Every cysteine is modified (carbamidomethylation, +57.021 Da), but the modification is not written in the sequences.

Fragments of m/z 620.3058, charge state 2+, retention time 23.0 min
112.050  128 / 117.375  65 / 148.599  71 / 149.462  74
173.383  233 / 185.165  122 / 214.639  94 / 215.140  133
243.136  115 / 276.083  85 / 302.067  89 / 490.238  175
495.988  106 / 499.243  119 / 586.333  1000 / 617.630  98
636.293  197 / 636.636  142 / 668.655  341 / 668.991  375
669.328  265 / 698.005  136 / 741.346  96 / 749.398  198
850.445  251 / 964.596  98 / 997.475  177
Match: LEM(ox)TYPASVGR, probability 90%
Modifications: oxidation on M3 | Error: +0.4 ppm | Share of listed intensity explained: 44% | Cleavages seen: 4 of 10 | Observed mass: 1238.597 Da
Matched peaks: [(586.33, "y6"), (850.45, "y8"), (749.40, "y7"), (997.48, "y9"), (490.24, "y9-H2O++"), (215.14, "a2"), (499.24, "y9++"), (243.14, "b2")]

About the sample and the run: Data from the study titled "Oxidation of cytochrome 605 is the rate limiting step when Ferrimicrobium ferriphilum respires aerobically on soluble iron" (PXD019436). Sample source (organism): Ferrimicrobium acidiphilum DSM 19497. Experimental condition: strain: DSM 19497; material: cells. Proteolysis: trypsin. Fragmentation by HCD; spectra measured on Orbitrap Fusion.